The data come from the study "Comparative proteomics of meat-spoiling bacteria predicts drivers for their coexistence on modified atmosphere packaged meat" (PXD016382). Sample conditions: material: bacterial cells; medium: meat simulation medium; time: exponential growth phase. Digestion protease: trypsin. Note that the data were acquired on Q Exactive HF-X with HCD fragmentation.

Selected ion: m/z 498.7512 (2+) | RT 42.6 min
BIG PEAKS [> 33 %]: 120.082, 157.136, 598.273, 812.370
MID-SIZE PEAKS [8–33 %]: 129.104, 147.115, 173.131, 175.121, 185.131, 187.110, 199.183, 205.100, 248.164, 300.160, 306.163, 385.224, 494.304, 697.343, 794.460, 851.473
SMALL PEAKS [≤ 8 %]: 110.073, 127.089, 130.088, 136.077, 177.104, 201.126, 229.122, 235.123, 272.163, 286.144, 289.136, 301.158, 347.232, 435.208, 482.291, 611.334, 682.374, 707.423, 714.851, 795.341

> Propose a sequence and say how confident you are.
AIDVYEMR (high, 99%)

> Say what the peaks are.
136.077 Y immonium, 157.136 a2, 175.121 y1, 185.131 b2, 201.126 internal-ID-CO, 229.122 internal-ID, 272.163 a3, 289.136 y2-NH3, 300.160 b3, 306.163 y2, 435.208 y3, 598.273 y4, 697.343 y5, 795.341 y6-NH3, 812.370 y6